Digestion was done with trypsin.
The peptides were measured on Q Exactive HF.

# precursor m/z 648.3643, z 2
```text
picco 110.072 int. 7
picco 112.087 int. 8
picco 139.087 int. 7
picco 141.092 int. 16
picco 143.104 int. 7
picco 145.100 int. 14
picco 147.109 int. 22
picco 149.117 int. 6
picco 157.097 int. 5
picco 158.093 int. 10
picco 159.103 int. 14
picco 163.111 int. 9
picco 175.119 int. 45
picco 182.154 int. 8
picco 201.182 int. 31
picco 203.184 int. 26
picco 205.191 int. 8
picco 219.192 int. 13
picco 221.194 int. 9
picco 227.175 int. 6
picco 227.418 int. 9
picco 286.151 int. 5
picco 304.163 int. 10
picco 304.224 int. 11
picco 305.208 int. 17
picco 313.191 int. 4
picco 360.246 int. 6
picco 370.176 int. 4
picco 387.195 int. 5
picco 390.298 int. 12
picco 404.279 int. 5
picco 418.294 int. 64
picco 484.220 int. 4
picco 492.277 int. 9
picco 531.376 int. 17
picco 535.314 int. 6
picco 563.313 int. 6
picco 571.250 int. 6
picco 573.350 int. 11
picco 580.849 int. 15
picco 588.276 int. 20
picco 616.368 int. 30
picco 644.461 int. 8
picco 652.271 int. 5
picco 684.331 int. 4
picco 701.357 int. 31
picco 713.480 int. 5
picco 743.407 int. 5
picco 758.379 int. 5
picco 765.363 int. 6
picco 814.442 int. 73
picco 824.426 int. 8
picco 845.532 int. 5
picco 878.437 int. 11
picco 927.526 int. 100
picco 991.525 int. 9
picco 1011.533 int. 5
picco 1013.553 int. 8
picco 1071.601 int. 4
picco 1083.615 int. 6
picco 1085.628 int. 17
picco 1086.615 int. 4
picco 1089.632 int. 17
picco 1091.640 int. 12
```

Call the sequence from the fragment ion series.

With a charge of 2+, the precursor at m/z 648.3643 amounts to 1294.714 Da as a neutral molecule.

The y-ion series, read from the C-terminus, with a start of 19.018 (water plus a proton):
y1 175.119: +156.101 = R
y2 304.163: +129.044 = E
y ion 652.271: +348.108 = a gap (residues unknown)
y ion 765.363: +113.092 = L/I
y ion 878.437: +113.074 = L/I
Between the last y ion and the whole peptide (MH+): 417.28 = L/I with the terminal +304.21

The b-ion series, read from the N-terminus, with a start of 1.007 (one proton):
b1 418.294: +417.287 = L/I with the terminal +304.21
b2 531.376: +113.082 = L/I
b3 644.461: +113.085 = L/I
b5 845.532: +201.071 = a gap (could be N + S, in either order)
Delta (MH+ - H2O - last b): 432.18 = a gap (residues unknown)

Joining the ladders at b 845.532 and y 304.163: 147.03 = M(+15.99)

What the steps support is (itraq8)-LLL<201.071>M(ox)ER; they leave the rest open. Any L could be I.

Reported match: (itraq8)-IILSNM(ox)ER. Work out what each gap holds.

SN weighs 201.075, for the gap of 201.071.
Its calculated mass is 1294.722 Da, and the precursor gives 1294.714.

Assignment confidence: 99%
Marked peaks: 814.442 [y7-CH4SO], 418.294 [b1], 175.119 [y1], 701.357 [y6-CH4SO], 616.368 [p-CH4SO²⁺], 588.276 [y5-CH4SO], 531.376 [b2], 390.298 [a1], 878.437 [y7], 304.163 [y2], 158.093 [y1-NH3], 644.461 [b3], 112.087 [R-NH3 immonium], 765.363 [y6], 286.151 [y2-H2O], 652.271 [y5], 845.532 [b5], 713.480 [b4-H2O], 387.195 [y3-CH4SO]